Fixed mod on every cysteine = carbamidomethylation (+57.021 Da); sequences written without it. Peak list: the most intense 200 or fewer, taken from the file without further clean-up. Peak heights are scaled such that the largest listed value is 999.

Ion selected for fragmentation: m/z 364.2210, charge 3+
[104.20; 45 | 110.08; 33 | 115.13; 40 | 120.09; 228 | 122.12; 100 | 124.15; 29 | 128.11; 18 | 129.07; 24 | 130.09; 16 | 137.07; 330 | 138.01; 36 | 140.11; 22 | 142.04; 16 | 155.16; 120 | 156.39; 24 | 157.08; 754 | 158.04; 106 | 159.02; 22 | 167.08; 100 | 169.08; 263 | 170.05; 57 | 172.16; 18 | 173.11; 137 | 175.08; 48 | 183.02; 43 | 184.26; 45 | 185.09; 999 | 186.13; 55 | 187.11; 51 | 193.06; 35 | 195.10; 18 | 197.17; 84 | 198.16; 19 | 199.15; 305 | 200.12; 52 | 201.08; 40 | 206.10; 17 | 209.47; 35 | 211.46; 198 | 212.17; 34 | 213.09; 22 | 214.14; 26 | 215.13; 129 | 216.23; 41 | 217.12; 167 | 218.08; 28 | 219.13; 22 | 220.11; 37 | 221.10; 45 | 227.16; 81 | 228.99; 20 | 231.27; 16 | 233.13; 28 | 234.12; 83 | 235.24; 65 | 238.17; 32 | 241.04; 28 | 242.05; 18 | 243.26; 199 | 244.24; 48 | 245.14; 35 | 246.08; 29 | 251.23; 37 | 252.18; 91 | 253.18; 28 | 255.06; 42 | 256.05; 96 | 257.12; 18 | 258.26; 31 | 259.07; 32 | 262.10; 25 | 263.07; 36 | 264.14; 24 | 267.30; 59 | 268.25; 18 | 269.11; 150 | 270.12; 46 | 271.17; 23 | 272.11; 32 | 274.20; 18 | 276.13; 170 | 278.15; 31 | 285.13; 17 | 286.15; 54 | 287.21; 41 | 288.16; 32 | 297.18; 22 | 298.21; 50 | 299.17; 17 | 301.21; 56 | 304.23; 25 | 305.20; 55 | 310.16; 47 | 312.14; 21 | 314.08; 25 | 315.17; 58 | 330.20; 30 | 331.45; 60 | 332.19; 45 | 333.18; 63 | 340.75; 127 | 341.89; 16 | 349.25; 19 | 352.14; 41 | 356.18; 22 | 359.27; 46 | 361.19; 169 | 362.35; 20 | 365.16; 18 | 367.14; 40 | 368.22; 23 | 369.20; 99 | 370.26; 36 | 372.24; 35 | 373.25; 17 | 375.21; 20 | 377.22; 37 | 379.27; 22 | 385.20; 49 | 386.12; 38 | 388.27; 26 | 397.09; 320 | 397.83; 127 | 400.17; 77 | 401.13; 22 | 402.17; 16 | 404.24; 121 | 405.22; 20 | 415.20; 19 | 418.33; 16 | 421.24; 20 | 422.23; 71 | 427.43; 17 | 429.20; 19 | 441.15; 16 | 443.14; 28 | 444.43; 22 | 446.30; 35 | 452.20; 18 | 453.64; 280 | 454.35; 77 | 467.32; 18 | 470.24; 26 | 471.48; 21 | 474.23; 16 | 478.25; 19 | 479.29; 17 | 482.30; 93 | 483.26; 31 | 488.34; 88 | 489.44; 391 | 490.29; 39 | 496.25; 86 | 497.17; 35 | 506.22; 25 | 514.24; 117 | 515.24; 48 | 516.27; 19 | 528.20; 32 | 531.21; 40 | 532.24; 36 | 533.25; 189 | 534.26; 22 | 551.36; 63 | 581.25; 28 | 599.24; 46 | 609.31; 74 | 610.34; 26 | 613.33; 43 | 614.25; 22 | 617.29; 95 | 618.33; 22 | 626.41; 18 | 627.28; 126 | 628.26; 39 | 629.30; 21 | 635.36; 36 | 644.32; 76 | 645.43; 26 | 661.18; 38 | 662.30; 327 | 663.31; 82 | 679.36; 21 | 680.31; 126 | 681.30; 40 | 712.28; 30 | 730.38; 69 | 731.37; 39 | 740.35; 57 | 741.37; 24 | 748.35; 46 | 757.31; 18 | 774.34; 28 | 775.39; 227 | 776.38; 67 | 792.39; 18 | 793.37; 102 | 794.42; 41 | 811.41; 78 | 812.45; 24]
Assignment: IALLEEAR(+10)R(+10) 99%
Chemical formula: C34[13C]12H83N7[15N]8O14
Source protein: Ezrin (EZR, P15311)
Position in protein: 428-436
Stretches of unproven order: A2-L3
Fragment assignments:
m/z 157.08: a2
m/z 167.08: b2-H2O or y1-H2O
m/z 185.09: y1 or b2
m/z 197.17: b4-H2O++
m/z 276.13: y4++
m/z 298.21: b3
m/z 340.75: y5++
m/z 397.09: y6++
m/z 404.24: y3-H2O
m/z 405.22: y3-H2O isotope
m/z 422.23: y3
m/z 453.64: y7++ or b8++
m/z 489.44: y8++
m/z 680.31: y5
m/z 681.30: y5 isotope
m/z 740.35: b7
m/z 741.37: b7 isotope
m/z 793.37: y6
m/z 794.42: y6 isotope

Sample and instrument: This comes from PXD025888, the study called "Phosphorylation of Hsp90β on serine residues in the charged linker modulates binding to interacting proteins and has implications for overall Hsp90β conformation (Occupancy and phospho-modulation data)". The sample was prepared from Homo sapiens. Acquisition was done on Orbitrap Fusion. Expect fragment mass errors of up to 0.5 m/z.